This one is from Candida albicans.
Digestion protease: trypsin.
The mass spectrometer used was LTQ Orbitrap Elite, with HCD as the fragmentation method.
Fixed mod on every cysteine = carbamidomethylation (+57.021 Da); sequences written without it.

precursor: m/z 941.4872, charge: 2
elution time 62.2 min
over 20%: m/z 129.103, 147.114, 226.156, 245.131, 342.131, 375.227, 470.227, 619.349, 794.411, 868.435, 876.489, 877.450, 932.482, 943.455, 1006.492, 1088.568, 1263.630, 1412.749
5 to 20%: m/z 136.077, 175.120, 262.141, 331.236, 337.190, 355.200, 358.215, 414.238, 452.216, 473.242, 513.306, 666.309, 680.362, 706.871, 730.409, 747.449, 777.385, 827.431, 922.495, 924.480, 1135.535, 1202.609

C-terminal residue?
The residue is lysine (K).

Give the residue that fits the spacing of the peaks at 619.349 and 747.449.
gap=128.100; residue=lysine (K); residue mass=128.095

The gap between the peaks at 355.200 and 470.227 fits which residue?
The two peaks differ by 115.027; this matches aspartate (D), residue mass 115.027.

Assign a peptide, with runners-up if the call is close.
KPEDPINPDEKPFLDK (99%)

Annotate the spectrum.
147.114 = y1; 262.141 = y2; 375.227 = y3; 619.349 = y5; 747.449 = y6; 876.489 = y7; 1088.568 = y9; 1202.609 = y10; 1412.749 = y12; 877.450 = y15^2; 226.156 = b2; 355.200 = b3; 470.227 = b4; 680.362 = b6; 794.411 = b7; 1006.492 = b9; 1135.535 = b10; 1263.630 = b11; 868.435 = b15^2; 129.103 = y1-18; 337.190 = b3-18; 452.216 = b4-18; 777.385 = b7-17; 932.482 = parent-18^2; 245.131 = internal PF; 342.131 = internal PED; 358.215 = internal PFL; 473.242 = internal PFLD; 666.309 = internal PEDPIN

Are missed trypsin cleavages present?
None were missed.